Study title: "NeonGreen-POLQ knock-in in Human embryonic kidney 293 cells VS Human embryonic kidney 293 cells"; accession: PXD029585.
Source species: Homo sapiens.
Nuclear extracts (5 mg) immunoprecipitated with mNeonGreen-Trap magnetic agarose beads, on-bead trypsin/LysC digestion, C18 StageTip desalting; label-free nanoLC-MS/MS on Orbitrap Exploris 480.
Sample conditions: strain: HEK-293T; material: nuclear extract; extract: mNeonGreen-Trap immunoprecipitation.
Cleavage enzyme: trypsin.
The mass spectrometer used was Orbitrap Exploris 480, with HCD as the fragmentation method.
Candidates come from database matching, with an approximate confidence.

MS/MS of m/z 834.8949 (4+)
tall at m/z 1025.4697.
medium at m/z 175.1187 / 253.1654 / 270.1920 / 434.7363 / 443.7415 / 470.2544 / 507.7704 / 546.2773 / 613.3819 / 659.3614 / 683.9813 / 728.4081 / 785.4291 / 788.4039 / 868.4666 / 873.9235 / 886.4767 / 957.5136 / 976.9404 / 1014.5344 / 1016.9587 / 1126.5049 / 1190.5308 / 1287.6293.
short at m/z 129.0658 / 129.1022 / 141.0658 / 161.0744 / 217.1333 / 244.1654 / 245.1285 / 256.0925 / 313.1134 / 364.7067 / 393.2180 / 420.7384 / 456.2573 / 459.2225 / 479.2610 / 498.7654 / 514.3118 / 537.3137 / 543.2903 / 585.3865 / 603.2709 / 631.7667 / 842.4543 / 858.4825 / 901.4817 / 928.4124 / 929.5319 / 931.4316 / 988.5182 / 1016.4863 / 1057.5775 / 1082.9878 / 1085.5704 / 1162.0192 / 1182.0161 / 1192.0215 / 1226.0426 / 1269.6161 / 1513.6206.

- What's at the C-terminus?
  That is arginine (R).

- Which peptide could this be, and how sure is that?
  LRPFVDGTAGASDPPCVRGM(ox)DSCSLEIANWR
Probability: 99%

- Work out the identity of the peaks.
  int AG 129.0658, y(1) 175.1187, int PF-CO 217.1333, int PF 245.1285, b(2)-NH3 253.1654, b(2) 270.1920, b(6) 2+ 364.7067, b(7) 2+ 393.2180, b(8)-H2O 2+ 434.7363, b(8) 2+ 443.7415, int PFVD 459.2225, b(9)-H2O 2+ 470.2544, b(9) 2+ 479.2610, b(10)-H2O 2+ 498.7654, b(10) 2+ 507.7704, b(4) 514.3118, b(11) 2+ 543.2903, y(4) 546.2773, a(5) 585.3865, b(5) 613.3819, y(5) 659.3614, y(18) 3+ 683.9813, b(6) 728.4081, b(7) 785.4291, y(6) 788.4039, a(8) 858.4825, b(8)-H2O 868.4666, b(8) 886.4767, y(7) 901.4817, y(16) 2+ 928.4124, b(9) 957.5136, y(17) 2+ 976.9404, y(8) 988.5182, b(10) 1014.5344, y(18)-NH3 2+ 1016.9587, y(18) 2+ 1025.4697, a(11) 1057.5775, y(19) 2+ 1082.9878, b(11) 1085.5704, y(20) 2+ 1126.5049, y(21) 2+ 1162.0192, y(22)-NH3 2+ 1182.0161, y(22) 2+ 1190.5308, y(23) 2+ 1226.0426, b(13)-H2O 1269.6161, b(13) 1287.6293

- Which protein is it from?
  Kinesin-like protein KIF22 (KIF22, Q14807), residues 50 to 80.

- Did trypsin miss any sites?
  1 (after R18).